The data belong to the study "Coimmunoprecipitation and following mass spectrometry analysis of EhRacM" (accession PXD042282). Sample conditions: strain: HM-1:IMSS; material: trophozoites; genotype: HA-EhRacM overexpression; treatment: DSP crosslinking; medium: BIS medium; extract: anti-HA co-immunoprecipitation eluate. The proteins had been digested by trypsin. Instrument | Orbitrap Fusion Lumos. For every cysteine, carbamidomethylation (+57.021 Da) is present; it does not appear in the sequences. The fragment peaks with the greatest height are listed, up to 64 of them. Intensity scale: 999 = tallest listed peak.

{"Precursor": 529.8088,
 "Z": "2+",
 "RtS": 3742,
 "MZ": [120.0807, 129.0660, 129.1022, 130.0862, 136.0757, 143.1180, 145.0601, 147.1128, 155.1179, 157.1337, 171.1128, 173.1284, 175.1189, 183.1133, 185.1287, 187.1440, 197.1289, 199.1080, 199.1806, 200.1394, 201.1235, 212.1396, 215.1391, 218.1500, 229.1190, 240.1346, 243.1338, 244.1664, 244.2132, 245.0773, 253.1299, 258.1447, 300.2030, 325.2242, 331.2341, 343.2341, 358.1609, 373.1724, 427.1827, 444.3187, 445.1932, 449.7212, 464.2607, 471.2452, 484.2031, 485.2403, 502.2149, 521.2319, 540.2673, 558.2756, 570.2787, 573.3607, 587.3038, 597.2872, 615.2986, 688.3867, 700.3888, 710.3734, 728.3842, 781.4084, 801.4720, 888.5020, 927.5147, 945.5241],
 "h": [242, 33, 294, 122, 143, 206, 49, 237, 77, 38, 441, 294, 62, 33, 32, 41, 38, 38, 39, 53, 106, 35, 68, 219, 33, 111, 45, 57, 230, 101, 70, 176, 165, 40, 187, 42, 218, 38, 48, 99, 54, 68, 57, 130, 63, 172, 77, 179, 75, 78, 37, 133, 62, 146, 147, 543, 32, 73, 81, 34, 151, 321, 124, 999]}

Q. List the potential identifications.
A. IGSIDELIAK - 99%

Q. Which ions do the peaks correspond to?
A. 945.5241 y9; 688.3867 y6; 171.1128 b2; 888.5020 y8; 129.1022 y1-H2O; 147.1128 y1; 218.1500 y2; 358.1609 internal IDE; 143.1180 a2; 331.2341 y3; 258.1447 b3; 801.4720 y7; 615.2986 b6; 597.2872 b6-H2O; 573.3607 y5; 471.2452 internal IDEL; 927.5147 y9-H2O; 130.0862 y1-NH3; 240.1346 b3-H2O; 201.1235 y2-NH3; 245.0773 internal DE; 444.3187 y4; 728.3842 b7; 710.3734 b7-H2O; 215.1391 internal EL-CO; 587.3038 a6; 464.2607 y9-H2O^2; 445.1932 internal SIDE; 200.1394 y2-H2O; 145.0601 internal GS; 243.1338 internal EL; 373.1724 internal GSID; 157.1337 internal IA-CO; 229.1190 internal ID; 700.3888 a7; 185.1287 internal IA

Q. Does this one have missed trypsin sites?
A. Missed cleavages: none.